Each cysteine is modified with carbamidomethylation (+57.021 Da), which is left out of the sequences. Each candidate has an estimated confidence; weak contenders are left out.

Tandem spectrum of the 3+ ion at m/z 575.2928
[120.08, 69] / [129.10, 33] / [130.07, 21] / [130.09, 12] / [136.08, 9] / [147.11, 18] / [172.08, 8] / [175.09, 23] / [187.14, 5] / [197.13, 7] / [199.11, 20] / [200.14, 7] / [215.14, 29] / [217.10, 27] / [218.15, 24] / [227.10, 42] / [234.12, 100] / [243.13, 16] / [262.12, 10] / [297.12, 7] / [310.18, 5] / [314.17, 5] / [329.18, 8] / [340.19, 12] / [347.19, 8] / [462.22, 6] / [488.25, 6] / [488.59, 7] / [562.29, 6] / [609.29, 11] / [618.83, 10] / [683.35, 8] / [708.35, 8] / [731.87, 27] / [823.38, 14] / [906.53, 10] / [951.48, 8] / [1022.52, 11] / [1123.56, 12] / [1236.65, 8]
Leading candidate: NFPELTAKDVFDEAK, probability 0.99
Modified residues: none; Calculated monoisotopic mass: 1722.8465 Da; Intensity explained: 83%; Backbone bonds with an ion: 13 of 14
Interpreted peaks:
[120.08, 69] = immonium F / [129.10, 33] = y(1)-H2O / [130.07, 21] = unknown / [130.09, 12] = y(1)-NH3 / [136.08, 9] = unknown / [147.11, 18] = y(1) / [172.08, 8] = unknown / [175.09, 23] = unknown / [187.14, 5] = internal-LT-CO / [197.13, 7] = internal-LT-H2O / [199.11, 20] = internal-PE-CO / [200.14, 7] = y(2)-H2O / [215.14, 29] = internal-LT / [217.10, 27] = unknown / [218.15, 24] = y(2) / [227.10, 42] = internal-PE / [234.12, 100] = a(2) / [243.13, 16] = internal-EL / [262.12, 10] = b(2) / [297.12, 7] = unknown / [310.18, 5] = unknown / [314.17, 5] = unknown / [329.18, 8] = y(3)-H2O / [340.19, 12] = internal-PEL / [347.19, 8] = y(3) / [462.22, 6] = y(4) / [488.25, 6] = y(13)+++ / [488.59, 7] = y(13)+++ isotope / [562.29, 6] = y(10)++ / [609.29, 11] = y(5) / [618.83, 10] = y(11)++ / [683.35, 8] = y(12)++ / [708.35, 8] = y(6) / [731.87, 27] = y(13)++ / [823.38, 14] = y(7) / [906.53, 10] = unknown / [951.48, 8] = y(8) / [1022.52, 11] = y(9) / [1123.56, 12] = y(10) / [1236.65, 8] = y(11)

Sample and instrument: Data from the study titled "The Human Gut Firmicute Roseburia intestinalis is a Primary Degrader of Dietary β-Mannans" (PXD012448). Sample organism: Roseburia intestinalis L1-82. Conditions of this sample: strain: L1-82; genome: PRJNA30005; medium: YCFA with 0.5% acetylated galactoglucomannan; time: mid-exponential phase. Proteins were proteolysed with trypsin. Instrument: Q Exactive, HCD.